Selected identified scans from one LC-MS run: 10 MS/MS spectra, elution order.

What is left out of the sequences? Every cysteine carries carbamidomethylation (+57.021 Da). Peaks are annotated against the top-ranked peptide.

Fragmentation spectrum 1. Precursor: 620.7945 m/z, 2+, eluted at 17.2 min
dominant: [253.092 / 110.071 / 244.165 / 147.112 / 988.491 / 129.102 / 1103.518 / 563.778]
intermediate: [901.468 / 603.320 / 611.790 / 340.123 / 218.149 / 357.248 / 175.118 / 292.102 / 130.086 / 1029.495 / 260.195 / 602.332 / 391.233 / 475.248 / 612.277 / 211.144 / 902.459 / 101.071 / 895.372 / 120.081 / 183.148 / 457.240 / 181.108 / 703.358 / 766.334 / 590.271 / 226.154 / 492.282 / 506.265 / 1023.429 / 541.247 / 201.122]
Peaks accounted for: 147.112 (y1 +K), 218.149 (y2 +A), 475.248 (y4 +EQ), 590.271 (y5 +D), 703.358 (y6 +L), 988.491 (y9 +SPT), 1103.518 (y10 +N(+0.98)), 253.092 (b2 +HN(+0.98)), 340.123 (b3 +S), 766.334 (b7), 895.372 (b8 +E), 1023.429 (b9 +Q), 129.102 (y1-H2O), 130.086 (y1-NH3), 201.122 (y2-NH3), 457.240 (y4-H2O), 611.790 (p-H2O++), 612.277 (p-NH3++), 101.071 (imm(Q)), 110.071 (imm(H))
Likeliest peptide: HN(+0.98)SPTLDEQAK (prob. 99%)

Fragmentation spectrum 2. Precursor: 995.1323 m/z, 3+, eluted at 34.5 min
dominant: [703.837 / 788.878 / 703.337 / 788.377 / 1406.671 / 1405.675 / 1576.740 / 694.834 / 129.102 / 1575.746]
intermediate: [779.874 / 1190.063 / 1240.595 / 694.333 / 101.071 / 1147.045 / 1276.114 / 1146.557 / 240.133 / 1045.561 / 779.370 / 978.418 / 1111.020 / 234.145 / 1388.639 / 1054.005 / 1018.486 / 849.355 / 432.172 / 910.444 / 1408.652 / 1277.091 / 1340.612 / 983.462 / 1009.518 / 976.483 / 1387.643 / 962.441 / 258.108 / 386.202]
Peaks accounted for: 976.483 (y9), 910.444 (y18++), 1018.486 (y20++ +TD), 1054.005 (y21++ +A), 1111.020 (y22++ +N), 1146.557 (y23++ +A), 1190.063 (y24++ +S), 1240.595 (y25++ +T), 1276.114 (y26++ +A), 1340.612 (y27++ +E), 432.172 (b4), 129.102 (y1-H2O), 101.071 (imm(Q))
Likeliest peptide: SSQEATSANATDADISGQSGKEPDSSVSKK at M+1 (prob. 90%)

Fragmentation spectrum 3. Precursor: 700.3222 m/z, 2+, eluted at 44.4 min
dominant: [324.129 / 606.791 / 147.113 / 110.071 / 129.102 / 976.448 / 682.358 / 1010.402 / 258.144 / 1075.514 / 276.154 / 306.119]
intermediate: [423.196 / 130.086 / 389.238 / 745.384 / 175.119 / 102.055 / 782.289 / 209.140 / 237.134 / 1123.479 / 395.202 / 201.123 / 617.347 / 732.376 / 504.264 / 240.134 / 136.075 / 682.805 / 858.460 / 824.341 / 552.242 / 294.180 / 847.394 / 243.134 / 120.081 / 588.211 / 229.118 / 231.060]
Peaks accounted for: 147.113 (y1 +K), 276.154 (y2 +E), 389.238 (y3 +I), 504.264 (y4 +D), 617.347 (y5 +L), 732.376 (y6 +D), 847.394 (y7 +D), 976.448 (y8 +E), 1075.514 (y9 +V), 606.791 (y10++ +H), 324.129 (b3 +GEH), 423.196 (b4 +V), 552.242 (b5 +E), 782.289 (b7 +DD), 1010.402 (b9 +LD), 1123.479 (b10 +I), 129.102 (y1-H2O), 130.086 (y1-NH3), 258.144 (y2-H2O), 306.119 (b3-H2O), 395.202 (a4), 201.123 (int VE-CO), 209.140 (int HV-CO), 229.118 (int VE), 231.060 (int DD), 237.134 (int HV), 243.134 (int IE), 102.055 (imm(E)), 110.071 (imm(H))
Likeliest peptide: GEHVEDDLDIEK at M+1 (prob. 99%)

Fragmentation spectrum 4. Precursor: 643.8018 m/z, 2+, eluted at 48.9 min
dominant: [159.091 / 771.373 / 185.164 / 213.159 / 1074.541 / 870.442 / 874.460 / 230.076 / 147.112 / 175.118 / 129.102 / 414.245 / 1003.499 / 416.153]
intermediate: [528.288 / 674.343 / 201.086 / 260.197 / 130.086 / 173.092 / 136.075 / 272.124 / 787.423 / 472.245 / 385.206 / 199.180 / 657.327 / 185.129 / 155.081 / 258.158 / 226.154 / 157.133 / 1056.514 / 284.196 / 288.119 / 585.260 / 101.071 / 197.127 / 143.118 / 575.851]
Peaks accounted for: 175.118 (y1 +R), 414.245 (y4 +PAA), 528.288 (y5 +N), 657.327 (y6 +E), 771.373 (y7 +N), 870.442 (y8 +V), 1056.514 (y9 +W), 230.076 (b2 +DN), 416.153 (b3 +W), 159.091 (imm(W))
Likeliest peptide: DNWVNENPAAR at M+1 (prob. 99%)

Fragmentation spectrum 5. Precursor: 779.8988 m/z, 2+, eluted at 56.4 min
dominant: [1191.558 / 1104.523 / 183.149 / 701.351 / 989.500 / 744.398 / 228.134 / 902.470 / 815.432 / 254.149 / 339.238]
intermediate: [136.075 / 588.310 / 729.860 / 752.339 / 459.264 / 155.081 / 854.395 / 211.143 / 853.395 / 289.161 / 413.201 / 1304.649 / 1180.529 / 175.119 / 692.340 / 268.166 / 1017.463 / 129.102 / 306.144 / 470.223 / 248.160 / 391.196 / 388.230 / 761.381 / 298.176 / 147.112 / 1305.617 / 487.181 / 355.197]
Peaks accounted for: 175.119 (y1 +R), 289.161 (y2 +N), 388.230 (y3 +V), 459.264 (y4 +A), 588.310 (y5 +E), 744.398 (y7 +GV), 815.432 (y8 +A), 902.470 (y9 +S), 989.500 (y10 +S), 1104.523 (y11 +D), 1191.558 (y12 +S), 1304.649 (y13 +L), 701.351 (y14++ +P), 729.860 (y15++ +G), 254.149 (b3 +VGP), 692.340 (y14-H2O++), 853.395 (b10-H2O), 129.102 (a2), 155.081 (int GP), 183.149 (int PL-CO), 211.143 (int PL), 228.134 (int AGV), 268.166 (int GPL), 298.176 (int PLS), 355.197 (int GPLS), 413.201 (int PLSD), 854.395 (b10-H2O iso1)
Likeliest peptide: VGPLSDSSAGVEAVNR at M+1 (prob. 99%)

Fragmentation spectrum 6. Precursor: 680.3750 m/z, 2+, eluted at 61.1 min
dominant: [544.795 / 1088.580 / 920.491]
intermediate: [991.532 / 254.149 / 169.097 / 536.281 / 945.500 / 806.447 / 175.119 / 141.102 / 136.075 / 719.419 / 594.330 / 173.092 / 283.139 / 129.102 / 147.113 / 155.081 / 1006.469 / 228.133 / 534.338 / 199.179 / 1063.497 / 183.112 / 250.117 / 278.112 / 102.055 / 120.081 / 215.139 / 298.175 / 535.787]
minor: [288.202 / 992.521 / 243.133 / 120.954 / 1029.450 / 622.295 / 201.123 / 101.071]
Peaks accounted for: 175.119 (y1 +R), 288.202 (y2 +I), 534.338 (y4 +FV), 719.419 (y6 +GQ), 806.447 (y7 +S), 920.491 (y8 +N), 991.532 (y9 +A), 1088.580 (y10 +P), 544.795 (y10++), 594.330 (y11++ +V), 173.092 (b2 +AT), 535.787 (y10-H2O++), 155.081 (b2-H2O), 254.149 (b3-H2O), 536.281 (b6-H2O), 141.102 (int PA-CO), 169.097 (int PA), 183.112 (int TV-H2O), 201.123 (int TV), 283.139 (int PAN), 298.175 (int TVP), 101.071 (imm(Q)), 120.081 (imm(F))
Likeliest peptide: ATVPANSGQFVIR (prob. 99%)

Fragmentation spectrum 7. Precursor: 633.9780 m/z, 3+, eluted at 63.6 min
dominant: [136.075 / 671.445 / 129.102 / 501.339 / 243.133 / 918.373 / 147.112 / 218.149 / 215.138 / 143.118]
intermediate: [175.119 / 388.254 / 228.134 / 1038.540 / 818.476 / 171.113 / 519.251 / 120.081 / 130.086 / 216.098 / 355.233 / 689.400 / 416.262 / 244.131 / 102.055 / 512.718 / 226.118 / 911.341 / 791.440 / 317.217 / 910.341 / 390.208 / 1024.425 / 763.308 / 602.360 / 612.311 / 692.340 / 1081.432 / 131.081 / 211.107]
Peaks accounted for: 147.112 (y1 +K), 218.149 (y2 +A), 317.217 (y3 +V), 388.254 (y4 +A), 501.339 (y5 +I), 671.445 (y7 +GI), 818.476 (y8 +M(+15.99)), 244.131 (b2 +DK), 918.373 (b8), 1081.432 (b9 +Y), 129.102 (y1-H2O), 130.086 (y1-NH3), 226.118 (b2-H2O), 612.311 (p-CH4SO+++), 143.118 (int GI-CO), 171.113 (int GI), 355.233 (int GIIA), 102.055 (imm(E)), 136.075 (imm(Y))
Likeliest peptide: DKTQNESDYM(+15.99)GIIAVAK at M+1 (prob. 99%)

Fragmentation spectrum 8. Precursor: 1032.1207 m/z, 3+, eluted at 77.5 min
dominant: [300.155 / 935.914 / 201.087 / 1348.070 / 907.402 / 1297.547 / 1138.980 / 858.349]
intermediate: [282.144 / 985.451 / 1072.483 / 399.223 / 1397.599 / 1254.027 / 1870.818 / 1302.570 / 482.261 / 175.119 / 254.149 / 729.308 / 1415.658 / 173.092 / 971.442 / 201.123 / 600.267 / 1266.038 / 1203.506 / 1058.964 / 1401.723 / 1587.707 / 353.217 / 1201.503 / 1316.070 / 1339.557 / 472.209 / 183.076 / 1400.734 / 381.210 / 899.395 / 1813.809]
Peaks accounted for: 175.119 (y1 +R), 472.209 (y3 +CH), 600.267 (y4 +Q), 729.308 (y5 +E), 858.349 (y6 +E), 971.442 (y7 +I), 1072.483 (y8 +T), 1302.570 (y10 +TE), 1415.658 (y11 +L), 1587.707 (y13 +GD), 1813.809 (y15 +PE), 907.402 (y15++), 1870.818 (y16 +G), 935.914 (y16++), 985.451 (y17++ +V), 1058.964 (y18++ +M(+15.99)), 1138.980 (y19++ +C), 1203.506 (y20++ +E), 1254.027 (y21++ +T), 1297.547 (y22++ +S), 1348.070 (y23++ +T), 1397.599 (y24++ +V), 201.087 (b2 +EA), 300.155 (b3 +V), 399.223 (b4 +V), 1316.070 (y23-CH4SO++), 1339.557 (y23-NH3++), 183.076 (b2-H2O), 282.144 (b3-H2O), 381.210 (b4-H2O), 482.261 (b5-H2O), 173.092 (a2), 201.123 (int VT), 254.149 (int VGP)
Likeliest peptide: EAVVTSTECM(+15.99)VGPEGDLTETIEEQCHR at M+1 (prob. 99%)

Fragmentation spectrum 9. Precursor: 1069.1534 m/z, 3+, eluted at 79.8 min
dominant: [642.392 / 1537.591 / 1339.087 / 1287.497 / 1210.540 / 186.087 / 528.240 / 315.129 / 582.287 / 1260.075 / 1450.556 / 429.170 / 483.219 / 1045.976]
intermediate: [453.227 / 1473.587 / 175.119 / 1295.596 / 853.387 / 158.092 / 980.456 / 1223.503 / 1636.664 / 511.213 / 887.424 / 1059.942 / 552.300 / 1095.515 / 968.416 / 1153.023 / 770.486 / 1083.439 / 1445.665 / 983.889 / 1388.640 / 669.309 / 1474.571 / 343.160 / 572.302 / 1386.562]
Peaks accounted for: 175.119 (y1 +R), 642.392 (y6), 770.486 (y7 +K), 887.424 (y17++), 980.456 (y19++ +AD), 1045.976 (y20++ +M), 1095.515 (y21++ +V), 1153.023 (y22++ +D), 1210.540 (y23++ +D), 1260.075 (y24++ +V), 1295.596 (y25++ +A), 1388.640 (y27++ +VS), 1445.665 (y28++ +N), 186.087 (b2 +NA), 315.129 (b3 +E), 429.170 (b4 +N), 528.240 (b5 +V), 511.213 (b5-NH3), 158.092 (a2), 343.160 (int ENV)
Likeliest peptide: NAENVSAVDDVMADADNDEGMEAAKPGVTIR at M+1 (prob. 99%)

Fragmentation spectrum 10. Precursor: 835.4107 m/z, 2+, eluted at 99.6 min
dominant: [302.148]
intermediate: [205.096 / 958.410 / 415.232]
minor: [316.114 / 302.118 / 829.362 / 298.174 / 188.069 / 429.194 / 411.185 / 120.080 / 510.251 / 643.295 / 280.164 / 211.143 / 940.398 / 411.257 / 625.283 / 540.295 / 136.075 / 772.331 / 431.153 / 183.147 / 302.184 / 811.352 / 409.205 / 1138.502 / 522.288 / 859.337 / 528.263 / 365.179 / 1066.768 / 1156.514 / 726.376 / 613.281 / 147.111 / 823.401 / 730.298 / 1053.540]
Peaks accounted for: 205.096 (y1 +W), 302.148 (y2 +P), 415.232 (y3 +L), 316.114 (b3 +EGE), 429.194 (b4 +L), 528.263 (b5 +V), 643.295 (b6 +D), 829.362 (b7 +W), 958.410 (b8 +E), 1156.514 (b10 +PT), 411.185 (b4-H2O), 510.251 (b5-H2O), 625.283 (b6-H2O), 811.352 (b7-H2O), 940.398 (b8-H2O), 1138.502 (b10-H2O), 183.147 (int LP-CO), 211.143 (int LP), 280.164 (int PTV-H2O), 298.174 (int PTV), 411.257 (int PTVL), 431.153 (int DWE)
Likeliest peptide: EGELVDWEPTVLPW (prob. 99%)

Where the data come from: The origin of the sample is Marchantia polymorpha. Recorded for this sample: run type: fraction series; material: thallus with rhizoids; pooled conditions: Tak-1, Tak-2, Mpfer-1, Mpmri-1; extract: strong cation exchange fractionation; fraction: SCX fraction 5. Peptides were generated by digestion with trypsin. The spectra come from Q Exactive Plus, and fragmentation was by HCD.